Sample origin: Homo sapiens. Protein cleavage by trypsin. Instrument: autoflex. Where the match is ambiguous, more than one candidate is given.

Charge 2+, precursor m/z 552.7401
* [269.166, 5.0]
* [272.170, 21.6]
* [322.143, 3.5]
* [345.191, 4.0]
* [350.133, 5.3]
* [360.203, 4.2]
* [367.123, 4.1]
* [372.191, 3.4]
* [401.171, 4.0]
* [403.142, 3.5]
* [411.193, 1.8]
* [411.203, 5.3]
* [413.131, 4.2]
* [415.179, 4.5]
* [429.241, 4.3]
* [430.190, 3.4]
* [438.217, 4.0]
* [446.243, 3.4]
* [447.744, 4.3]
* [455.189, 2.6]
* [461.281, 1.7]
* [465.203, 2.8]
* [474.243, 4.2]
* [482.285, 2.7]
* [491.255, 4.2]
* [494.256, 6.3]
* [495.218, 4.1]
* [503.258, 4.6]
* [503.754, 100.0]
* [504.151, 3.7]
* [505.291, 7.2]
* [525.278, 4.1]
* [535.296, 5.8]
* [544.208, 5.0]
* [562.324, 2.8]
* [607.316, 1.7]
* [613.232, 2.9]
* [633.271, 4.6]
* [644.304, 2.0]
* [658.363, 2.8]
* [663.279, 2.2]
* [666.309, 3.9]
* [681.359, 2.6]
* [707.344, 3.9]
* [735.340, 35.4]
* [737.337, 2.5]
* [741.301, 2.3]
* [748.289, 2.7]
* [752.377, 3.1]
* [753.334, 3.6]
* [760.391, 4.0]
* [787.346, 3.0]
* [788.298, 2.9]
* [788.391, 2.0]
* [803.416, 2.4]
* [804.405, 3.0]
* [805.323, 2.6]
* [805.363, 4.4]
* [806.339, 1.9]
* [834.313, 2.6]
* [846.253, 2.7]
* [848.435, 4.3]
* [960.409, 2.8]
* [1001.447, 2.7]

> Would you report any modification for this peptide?
Yes, it carries phosphorylation on S7.

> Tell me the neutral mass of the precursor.
1103.466 Da. Working: subtract the proton mass 1.00728 from the m/z, then multiply by 2.

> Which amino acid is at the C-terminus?
Arginine, written R.

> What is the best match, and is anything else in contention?
DAERPPS(ph)PR
Conf.: 0.95

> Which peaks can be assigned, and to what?
y2 = 272.170 | y8-H3PO4++ = 446.243 | b4-NH3 = 455.189 | parent-H3PO4++ = 503.754 | y5-H3PO4 = 535.296 | y5 = 633.271 | b6 = 666.309 | b7-H3PO4 = 735.340

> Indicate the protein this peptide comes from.
SAC3 domain-containing protein 1 (SAC3D1, A6NKF1), residues 35 to 43.

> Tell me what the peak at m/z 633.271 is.
m/z 633.271: y5, the last 5 residues (PPSPR), charge 1+.

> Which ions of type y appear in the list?
y2 and y5.

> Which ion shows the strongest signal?
m/z 503.754, ion parent-H3PO4++, the whole peptide after loss of phosphoric acid.